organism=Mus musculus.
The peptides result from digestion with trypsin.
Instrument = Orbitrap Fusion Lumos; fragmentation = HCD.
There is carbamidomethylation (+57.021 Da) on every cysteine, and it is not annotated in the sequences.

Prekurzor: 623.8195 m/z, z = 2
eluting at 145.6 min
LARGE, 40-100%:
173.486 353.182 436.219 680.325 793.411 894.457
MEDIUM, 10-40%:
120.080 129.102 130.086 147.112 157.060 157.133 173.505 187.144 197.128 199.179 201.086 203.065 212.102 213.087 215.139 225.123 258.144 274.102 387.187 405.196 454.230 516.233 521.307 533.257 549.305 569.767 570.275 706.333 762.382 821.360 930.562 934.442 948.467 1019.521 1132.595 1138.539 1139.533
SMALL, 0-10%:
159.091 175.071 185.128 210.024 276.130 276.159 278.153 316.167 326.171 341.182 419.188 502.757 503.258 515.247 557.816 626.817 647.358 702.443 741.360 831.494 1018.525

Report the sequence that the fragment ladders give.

At charge 2+, a precursor m/z of 623.8195 gives a neutral mass of 1245.624 Da.

In the y series, reading runs from the C-terminus and begins at water plus a proton (19.018):
y1 147.112: +128.094 = K
y2 276.159: +129.047 = E
y3 405.196: +129.037 = E
y4 533.257: +128.061 = Q
y5 680.325: +147.068 = F
y6 793.411: +113.086 = L/I
y7 894.457: +101.046 = T
From: last y ion; to: whole peptide (MH+); difference: 352.17 = a gap, not read here

b series, N-terminal end first, starting from the mass of a proton (1.007):
b? 225.123: +224.116 = a gap, not read here
b? 353.182: +128.059 = Q
b? 454.230: +101.048 = T

Reading, N- to C-terminus: [224.116]QTLFQEEK (unresolved stretches are given as masses). Mass does not tell L from I, so L stands for either.

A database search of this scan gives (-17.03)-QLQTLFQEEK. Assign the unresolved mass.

- (-17.03)-QL: calculated 224.116, observed 224.116
Whole peptide: calculated 1245.624 Da, measured 1245.624.

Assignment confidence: secure
Ion assignments: F immonium (120.080); y1-H2O (129.102); y1-NH3 (130.086); y1 (147.112); int TL-CO (187.144); a2 (197.128); int TL (215.139); b2 (225.123); y2-H2O (258.144); y2 (276.159); b3 (353.182); y3-H2O (387.187); y3 (405.196); b4-H2O (436.219); b4 (454.230); y8-H2O²⁺ (502.757); y8-H2O²⁺ M+1 (503.258); y4-H2O (515.247); y4-NH3 (516.233); y4 (533.257); b5-H2O (549.305); y5 (680.325); y6 (793.411); y7 (894.457)